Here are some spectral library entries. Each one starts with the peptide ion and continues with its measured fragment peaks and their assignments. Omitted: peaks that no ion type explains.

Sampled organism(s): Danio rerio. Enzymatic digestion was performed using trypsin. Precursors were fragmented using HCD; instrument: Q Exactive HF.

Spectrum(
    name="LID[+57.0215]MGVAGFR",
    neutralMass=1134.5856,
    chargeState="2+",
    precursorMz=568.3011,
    m_z=np.array([120.081, 175.119, 199.181, 227.176, 228.135, 286.140, 304.096, 361.118, 379.210, 399.226, 433.219, 450.246, 549.313, 606.337, 737.378, 909.427, 1022.517]),
    ab=np.array([296, 154, 655, 168, 64, 52, 43, 55, 83, 259, 40, 131, 65, 452, 354, 1000, 72]),
    assignment=["immonium F", "y1+", "a2+", "b2+", "GVA internal", "ID[+57.0215] internal", "D[+57.0215]M internal", "D[+57.0215]MG internal", "y3+", "b3+", "y4-NH3+", "y4+", "y5+", "y6+", "y7+", "y8+", "y9+"]
)
ID confidence: high, 90%

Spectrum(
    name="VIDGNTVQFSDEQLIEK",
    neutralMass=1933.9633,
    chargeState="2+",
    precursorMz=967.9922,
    m_z=np.array([129.103, 147.113, 185.165, 213.160, 276.158, 328.184, 389.241, 502.321, 600.300, 759.429, 961.499, 1108.566, 1218.603, 1219.580, 1236.618, 1335.679, 1436.724, 1722.825]),
    ab=np.array([214, 313, 622, 390, 291, 172, 255, 268, 348, 205, 717, 834, 253, 625, 1000, 295, 270, 239]),
    assignment=["y1-H2O+", "y1+", "a2+", "b2+", "y2+", "b3+", "y3+", "y4+", "b6+", "y6+", "y8+", "y9+", "y10-H2O+", "y10-NH3+", "y10+", "y11+", "y12+", "y15+"]
)
ID confidence: very high, 99%

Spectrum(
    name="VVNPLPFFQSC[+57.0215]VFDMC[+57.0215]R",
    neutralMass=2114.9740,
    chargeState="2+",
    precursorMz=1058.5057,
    m_z=np.array([120.081, 133.043, 171.149, 175.119, 183.149, 199.145, 211.144, 212.103, 245.128, 311.172, 313.187, 325.188, 410.241, 466.191, 495.330, 523.323, 581.223, 728.290, 797.331, 959.428, 987.396, 1074.414, 1202.476, 1349.546, 1593.670]),
    ab=np.array([231, 48, 64, 137, 114, 77, 97, 97, 74, 84, 189, 127, 172, 106, 64, 46, 49, 66, 259, 54, 58, 125, 72, 131, 1000]),
    assignment=["immonium F", "immonium C(cam)", "a2+", "y1+", "PL-CO internal", "b2+", "PL internal", "NP internal", "PF internal", "VNP internal", "b3+", "NPL internal", "b4+", "y3+", "a5+", "b5+", "y4+", "y5+", "y12++", "y15++", "y7+", "y8+", "y9+", "y10+", "y12+"]
)
ID confidence: high, 90%

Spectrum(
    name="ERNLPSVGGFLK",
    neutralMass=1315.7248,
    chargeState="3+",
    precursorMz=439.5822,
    m_z=np.array([120.081, 129.103, 130.087, 147.113, 157.097, 185.093, 257.143, 260.198, 261.158, 262.119, 286.153, 305.668, 372.199, 375.203, 382.184, 400.194, 402.737, 464.290, 485.285, 495.270, 513.278, 521.309, 620.378, 669.367, 679.354, 697.366, 707.408, 804.461]),
    ab=np.array([734, 269, 167, 336, 87, 73, 71, 206, 71, 308, 96, 87, 135, 89, 154, 604, 67, 109, 393, 131, 995, 1000, 283, 71, 439, 518, 390, 122]),
    assignment=["immonium F", "y1-H2O+", "y1-NH3+", "y1+", "VG internal", "PS internal", "b4++", "y2+", "y5++", "GGF internal", "b2+", "b5++", "a3+", "GGFL internal", "b3-H2O+", "b3+", "y8++", "y4+", "a4+", "b4-H2O+", "b4+", "y5+", "y6+", "a6+", "b6-H2O+", "b6+", "y7+", "y8+"]
)
ID confidence: very high, 99%

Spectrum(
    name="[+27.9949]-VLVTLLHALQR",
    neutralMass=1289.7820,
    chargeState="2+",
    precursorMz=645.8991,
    m_z=np.array([110.072, 175.120, 187.144, 201.124, 213.160, 215.140, 223.144, 241.155, 303.177, 312.229, 312.684, 340.224, 369.226, 416.260, 423.261, 425.768, 441.272, 476.291, 487.300, 525.823, 536.346, 554.360, 582.362, 624.359, 636.893, 737.444, 804.499, 850.529, 875.538, 934.547, 951.575, 1050.642]),
    ab=np.array([63, 156, 26, 50, 65, 31, 34, 513, 59, 83, 77, 262, 104, 102, 482, 104, 227, 175, 270, 150, 262, 28, 35, 724, 75, 627, 45, 370, 37, 41, 1000, 187]),
    assignment=["immonium H", "y1+", "TL-CO internal", "VT internal", "a2+", "TL internal", "b2-H2O+", "b2+", "y2+", "a3+", "y5++", "b3+", "y6++", "y3+", "b4-H2O+", "y7++", "b4+", "y8++", "y4+", "y9++", "b5-H2O+", "b5+", "y10++", "y5+", "prec-H2O++", "y6+", "b7+", "y7+", "b8+", "y8-NH3+", "y8+", "y9+"]
)
ID confidence: high, 90%